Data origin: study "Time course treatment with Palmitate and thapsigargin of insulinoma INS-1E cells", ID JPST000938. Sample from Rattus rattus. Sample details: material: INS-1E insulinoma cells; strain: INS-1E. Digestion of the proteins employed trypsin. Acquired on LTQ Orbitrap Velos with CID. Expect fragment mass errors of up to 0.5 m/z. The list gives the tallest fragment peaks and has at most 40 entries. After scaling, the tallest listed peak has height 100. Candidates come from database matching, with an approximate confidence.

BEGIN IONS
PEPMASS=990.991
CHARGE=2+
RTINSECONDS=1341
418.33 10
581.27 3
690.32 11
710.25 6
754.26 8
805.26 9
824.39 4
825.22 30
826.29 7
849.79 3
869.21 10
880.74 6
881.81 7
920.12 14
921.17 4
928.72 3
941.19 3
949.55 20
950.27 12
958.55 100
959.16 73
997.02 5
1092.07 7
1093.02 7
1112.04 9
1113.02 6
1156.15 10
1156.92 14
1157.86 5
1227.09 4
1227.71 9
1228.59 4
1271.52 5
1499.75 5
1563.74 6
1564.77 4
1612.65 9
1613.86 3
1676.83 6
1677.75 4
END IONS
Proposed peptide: (itraq8)-IYEDGDDDM(ox)K(itraq8)R - 99%
Modified residues: an iTRAQ 8-plex tag on the N-terminus, oxidation on M9 and an iTRAQ 8-plex tag on K10; Cleavages seen: 6 of 10; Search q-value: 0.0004; Protein: Calcyclin-binding protein (Cacybp, Q6AYK6); Residues: 199-209; Measured neutral mass: 1979.967 Da
Marked peaks:
- b4+, 825.22
- y7+, 1156.15
- y4+, 869.21
- b1+, 418.33
- y3+, 754.26
- b4+ isotope, 826.29
- y10+, 1563.74
- b3+, 710.25
- y8+, 1271.52
- y10+ isotope, 1564.77
- b2+, 581.27